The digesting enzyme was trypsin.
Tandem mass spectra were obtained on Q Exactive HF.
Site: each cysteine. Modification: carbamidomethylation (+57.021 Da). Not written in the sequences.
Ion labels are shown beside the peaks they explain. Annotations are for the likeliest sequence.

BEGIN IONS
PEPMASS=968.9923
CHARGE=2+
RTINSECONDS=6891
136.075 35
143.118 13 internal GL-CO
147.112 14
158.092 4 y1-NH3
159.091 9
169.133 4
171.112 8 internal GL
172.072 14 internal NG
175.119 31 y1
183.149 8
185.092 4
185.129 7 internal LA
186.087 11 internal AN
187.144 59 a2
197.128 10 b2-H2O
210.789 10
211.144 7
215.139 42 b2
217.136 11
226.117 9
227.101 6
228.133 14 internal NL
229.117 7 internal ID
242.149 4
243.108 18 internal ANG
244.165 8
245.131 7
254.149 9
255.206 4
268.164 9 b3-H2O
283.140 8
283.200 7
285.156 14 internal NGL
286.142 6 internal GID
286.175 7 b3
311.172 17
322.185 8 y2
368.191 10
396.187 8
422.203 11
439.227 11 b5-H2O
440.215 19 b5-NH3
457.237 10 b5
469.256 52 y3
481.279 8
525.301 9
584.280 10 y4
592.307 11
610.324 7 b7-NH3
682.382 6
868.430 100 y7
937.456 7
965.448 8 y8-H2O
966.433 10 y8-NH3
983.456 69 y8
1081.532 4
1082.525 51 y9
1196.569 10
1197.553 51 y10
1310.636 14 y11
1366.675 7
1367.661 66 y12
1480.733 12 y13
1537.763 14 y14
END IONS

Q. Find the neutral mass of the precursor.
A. The value is 1935.970 Da, the product of (m/z − 1.00728) and 2.

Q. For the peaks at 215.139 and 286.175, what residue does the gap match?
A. Delta = 71.036; match: alanine (A) (residue mass 71.037).

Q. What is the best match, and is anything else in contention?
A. TLANGLGIDVN(deam)GNLDFFR (99%)